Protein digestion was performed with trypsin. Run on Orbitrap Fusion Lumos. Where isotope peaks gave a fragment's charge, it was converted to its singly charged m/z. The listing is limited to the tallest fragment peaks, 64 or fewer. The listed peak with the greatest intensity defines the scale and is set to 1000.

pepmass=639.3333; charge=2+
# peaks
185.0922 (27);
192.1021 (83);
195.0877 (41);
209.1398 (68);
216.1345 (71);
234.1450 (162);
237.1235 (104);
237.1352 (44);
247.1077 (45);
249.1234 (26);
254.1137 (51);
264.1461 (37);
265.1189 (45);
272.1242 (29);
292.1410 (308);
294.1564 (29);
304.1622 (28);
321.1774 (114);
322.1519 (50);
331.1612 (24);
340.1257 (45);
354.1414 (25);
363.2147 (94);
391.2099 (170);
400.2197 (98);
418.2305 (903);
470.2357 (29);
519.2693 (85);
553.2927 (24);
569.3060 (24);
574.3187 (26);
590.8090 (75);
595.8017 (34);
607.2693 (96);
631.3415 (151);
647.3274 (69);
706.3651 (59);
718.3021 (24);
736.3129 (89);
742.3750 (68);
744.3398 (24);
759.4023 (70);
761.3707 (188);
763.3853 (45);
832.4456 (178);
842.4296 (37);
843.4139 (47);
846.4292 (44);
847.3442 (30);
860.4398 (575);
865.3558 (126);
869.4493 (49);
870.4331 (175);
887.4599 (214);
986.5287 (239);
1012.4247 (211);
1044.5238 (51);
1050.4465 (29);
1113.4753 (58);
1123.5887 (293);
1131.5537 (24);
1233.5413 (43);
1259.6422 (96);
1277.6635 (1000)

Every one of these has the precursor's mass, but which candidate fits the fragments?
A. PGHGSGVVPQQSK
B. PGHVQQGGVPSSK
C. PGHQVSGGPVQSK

Result: B, PGHVQQGGVPSSK. Matches (b and y ions) = 8 for A, 18 for B and 9 for C.

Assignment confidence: very high, 99%
Peak annotations: 185.09 -> internal-PS, 195.09 -> internal-GH, 209.14 -> internal-HV-CO, 216.13 -> y2-H2O, 234.15 -> y2, 237.14 -> internal-HV, 254.11 -> internal-PSS-H2O, 264.15 -> a3, 272.12 -> internal-PSS, 292.14 -> b3, 294.16 -> internal-GHV, 321.18 -> y3, 363.21 -> a4, 391.21 -> b4, 400.22 -> y4-H2O, 418.23 -> y4, 519.27 -> b5, 553.29 -> y11-H2O^2, 574.32 -> y6, 590.81 -> y12^2, 631.34 -> y7, 647.33 -> b6, 742.38 -> y8-NH3, 744.34 -> b8-NH3, 759.40 -> y8, 761.37 -> b8, 832.45 -> a9, 842.43 -> b9-H2O, 843.41 -> b9-NH3, 860.44 -> b9, 869.45 -> y9-H2O, 870.43 -> y9-NH3, 887.46 -> y9, 986.53 -> y10, 1044.52 -> b11, 1123.59 -> y11, 1131.55 -> b12, 1277.66 -> precursor